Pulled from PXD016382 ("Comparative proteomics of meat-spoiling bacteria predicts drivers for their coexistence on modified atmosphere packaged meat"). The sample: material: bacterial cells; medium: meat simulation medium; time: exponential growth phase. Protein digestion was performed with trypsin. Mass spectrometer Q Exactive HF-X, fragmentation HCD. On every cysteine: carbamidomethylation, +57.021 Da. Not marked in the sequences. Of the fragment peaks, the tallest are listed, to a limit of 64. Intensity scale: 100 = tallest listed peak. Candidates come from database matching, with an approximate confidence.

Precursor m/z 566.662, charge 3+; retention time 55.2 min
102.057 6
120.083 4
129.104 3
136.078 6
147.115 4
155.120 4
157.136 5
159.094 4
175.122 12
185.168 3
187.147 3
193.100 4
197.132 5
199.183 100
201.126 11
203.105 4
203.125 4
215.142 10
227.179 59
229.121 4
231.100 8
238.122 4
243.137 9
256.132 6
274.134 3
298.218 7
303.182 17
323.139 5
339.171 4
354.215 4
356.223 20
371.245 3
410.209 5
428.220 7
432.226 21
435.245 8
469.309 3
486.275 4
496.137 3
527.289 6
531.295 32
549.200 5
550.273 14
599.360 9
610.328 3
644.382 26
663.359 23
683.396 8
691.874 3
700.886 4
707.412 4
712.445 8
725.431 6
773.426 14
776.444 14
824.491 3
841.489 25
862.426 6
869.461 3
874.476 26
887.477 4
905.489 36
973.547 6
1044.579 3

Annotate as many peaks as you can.
175.122: y(1)
303.182: y(2)
432.226: y(3)
531.295: y(4)
644.382: y(5)
773.426: y(6)
874.476: y(7)
973.547: y(8)
1044.579: y(9)
700.886: y(13)++
227.179: b(2)
298.218: b(3)
725.431: b(8)
691.874: y(13)-H2O++
707.412: b(8)-H2O
199.183: a(2)
201.126: VT internal
203.105: TT internal
215.142: EL-CO internal
229.121: VE internal
231.100: TE internal
238.122: PGT-H2O internal
243.137: EL internal
256.132: PGT internal
428.220: PGTTA internal
527.289: PGTTAV internal
102.057: Imm-E

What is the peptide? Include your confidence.
LLAPGTTAVTELVEQR
Conf.: near certain, 99%

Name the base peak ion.
The peak at m/z 199.183 is a(2): the first 2 residues (LL), charge 1+, minus CO.

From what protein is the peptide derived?
Fructose-1,6-bisphosphate aldolase, class II (fba, A0A1D2LKQ5, Brochothrix thermosphacta), residues 263 to 278.